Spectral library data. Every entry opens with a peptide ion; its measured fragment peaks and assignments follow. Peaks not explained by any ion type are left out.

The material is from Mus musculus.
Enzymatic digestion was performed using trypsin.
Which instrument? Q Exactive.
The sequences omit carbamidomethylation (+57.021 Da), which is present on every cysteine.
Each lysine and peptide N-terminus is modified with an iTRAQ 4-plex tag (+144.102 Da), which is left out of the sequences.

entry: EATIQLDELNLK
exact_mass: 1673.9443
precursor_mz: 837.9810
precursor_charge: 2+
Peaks
	102.055=9 <imm(E)>
	145.108=49 <whole tag>
	246.157=24 <a(1)>
	274.151=40 <b(1)>
	274.187=8 <y(1)-17>
	291.215=100 <y(1)>
	345.190=28 <b(2)>
	404.298=49 <y(2)>
	418.244=17 <a(3)>
	428.226=70 <b(3)-18>
	446.237=46 <b(3)>
	501.314=10 <y(3)-17>
	518.342=30 <y(3)>
	541.311=16 <b(4)-18>
	559.321=18 <b(4)>
	631.427=16 <y(4)>
	687.379=40 <b(5)>
	742.456=10 <y(5)-18>
	760.469=18 <y(5)>
	875.497=26 <y(6)>
	915.489=14 <b(7)>
	988.578=23 <y(7)>
	1099.606=19 <y(8)-17>
	1116.641=12 <y(8)>
Posterior probability: 99%

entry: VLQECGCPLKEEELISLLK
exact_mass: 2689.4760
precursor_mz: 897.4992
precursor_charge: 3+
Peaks
	101.071=5 <imm(Q)>
	133.043=11 <imm(C(cam))>
	145.108=51 <whole tag>
	173.128=5 <int. IS-28>
	183.112=5 <int. IS-18>
	183.149=5 <int. PL-28>
	201.123=8 <int. IS>
	211.144=4 <int. PL>
	216.182=18 <a(1)>
	240.097=5 <int. QE-18>
	242.150=11 <int. LQ>
	244.177=33 <b(1)>
	258.108=6 <int. QE>
	291.215=100 <y(1)>
	296.197=6 <int. LIS-18>
	314.206=4 <int. LIS>
	357.262=16 <b(2)>
	378.089=4 <int. CGC>
	402.247=10 <int. KE>
	404.299=52 <y(2)>
	457.325=9 <a(3)>
	483.344=4 <int. PLK>
	485.320=41 <b(3)>
	517.384=16 <y(3)>
	604.416=43 <y(4)>
	612.383=6 <int. PLKE>
	614.364=18 <b(4)>
	660.333=7 <int. KEEE>
	717.501=13 <y(5)>
	737.393=6 <b(10)^2+>
	741.428=6 <int. PLKEE>
	745.460=8 <y(10)^2+>
	746.403=4 <a(5)>
	774.397=5 <b(5)>
	801.911=4 <b(11)^2+>
	802.414=5 <b(11)^2+ M+1>
	830.582=9 <y(6)>
	831.417=7 <b(6)>
	850.529=12 <y(12)^2+>
	866.433=8 <b(12)^2+>
	870.469=14 <int. PLKEEE>
	930.958=14 <b(13)^2+>
	959.628=5 <y(7)>
	963.449=7 <a(7)>
	991.445=10 <b(7)>
	1088.666=4 <y(8)>
Posterior probability: 99%

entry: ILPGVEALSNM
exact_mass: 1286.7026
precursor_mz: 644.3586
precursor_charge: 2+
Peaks
	102.055=18 <imm(E)>
	104.053=11 <imm(M)>
	145.109=20 <whole tag>
	150.058=13 <y(1)>
	230.198=7 <a(1)>
	246.090=3 <y(2)-18>
	247.075=20 <y(2)-17>
	254.150=24 <int. PGV>
	258.193=23 <b(1)>
	264.101=18 <y(2)>
	272.160=4 <int. ALS>
	300.155=4 <int. VEA>
	334.106=10 <y(3)-17>
	351.133=8 <y(3)>
	371.277=69 <b(2)>
	383.192=35 <int. PGVE>
	454.229=37 <int. PGVEA>
	525.352=89 <b(4)>
	567.313=13 <int. PGVEAL>
	596.426=20 <a(5)>
	624.420=85 <b(5)>
	725.464=5 <a(6)>
	753.463=100 <b(6)>
	824.500=69 <b(7)>
	937.584=4 <b(8)>
	1006.606=4 <b(9)-18>
Posterior probability: 99%

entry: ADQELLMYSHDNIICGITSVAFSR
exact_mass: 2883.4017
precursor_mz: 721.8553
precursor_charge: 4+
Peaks
	101.071=10 <imm(Q)>
	110.071=65 <imm(H)>
	120.081=54 <imm(F)>
	133.043=14 <imm(C(cam))>
	136.076=40 <imm(Y)>
	145.109=33 <whole tag>
	175.119=33 <y(1)>
	245.124=12 <y(2)-17>
	262.151=10 <y(2)>
	331.173=11 <b(2)>
	371.193=10 <int. QEL>
	409.219=17 <y(3)>
	480.256=44 <y(4)>
	579.325=24 <y(5)>
	588.275=32 <b(4)>
	648.345=20 <y(6)-18>
	666.358=44 <y(6)>
	701.360=37 <b(5)>
	724.335=45 <b(11)^2+>
	781.358=100 <b(12)^2+>
	814.444=42 <b(6)>
	837.901=41 <b(13)^2+>
	937.510=19 <y(9)>
	945.482=17 <b(7)>
	1097.540=21 <y(10)>
	1108.551=9 <b(8)>
Posterior probability: 99%

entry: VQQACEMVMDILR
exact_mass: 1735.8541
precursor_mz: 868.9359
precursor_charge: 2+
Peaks
	101.071=5 <imm(Q)>
	102.055=6 <imm(E)>
	104.053=6 <imm(M)>
	145.109=74 <whole tag>
	158.092=12 <y(1)-17>
	175.119=89 <y(1)>
	201.124=6 <int. DI-28>
	216.183=30 <a(1)>
	229.118=9 <int. DI>
	244.178=28 <b(1)>
	271.176=16 <y(2)-17>
	288.202=15 <y(2)>
	290.081=10 <int. CE>
	343.106=12 <int. ACE-18>
	346.144=11 <int. VMD>
	360.159=12 <int. EMV>
	361.117=14 <int. ACE>
	372.236=17 <b(2)>
	401.286=100 <y(3)>
	421.119=12 <int. CEM>
	500.296=33 <b(3)>
	516.316=17 <y(4)>
	571.331=13 <b(4)>
	647.352=11 <y(5)>
	746.428=11 <y(6)>
	860.404=18 <b(6)>
	877.467=25 <y(7)>
	991.447=14 <b(7)>
	1006.506=14 <y(8)>
	1166.541=27 <y(9)>
	1237.576=40 <y(10)>
	1348.615=14 <y(11)-17>
	1365.630=23 <y(11)>
	1476.672=11 <y(12)-17>
	1493.687=28 <y(12)>
Posterior probability: 99%

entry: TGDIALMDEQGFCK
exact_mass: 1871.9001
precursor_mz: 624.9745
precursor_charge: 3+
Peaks
	101.071=7 <imm(Q)>
	102.055=9 <imm(E)>
	104.053=19 <imm(M)>
	120.081=53 <imm(F)>
	133.043=16 <imm(C(cam))>
	145.108=36 <whole tag>
	246.156=6 <b(1)>
	291.215=100 <y(1)>
	418.205=60 <b(3)>
	434.218=5 <y(2)-17>
	451.246=46 <y(2)>
	503.297=6 <a(4)>
	531.291=33 <b(4)>
	598.314=15 <y(3)>
	602.327=98 <b(5)>
	655.337=46 <y(4)>
	687.414=8 <a(6)>
	715.411=47 <b(6)>
	766.368=23 <y(5)-17>
	783.391=5 <y(5)>
	846.453=5 <b(7)>
	894.433=13 <y(6)-18>
	912.438=9 <y(6)>
	961.477=15 <b(8)>
	1027.459=8 <y(7)>
Posterior probability: 99%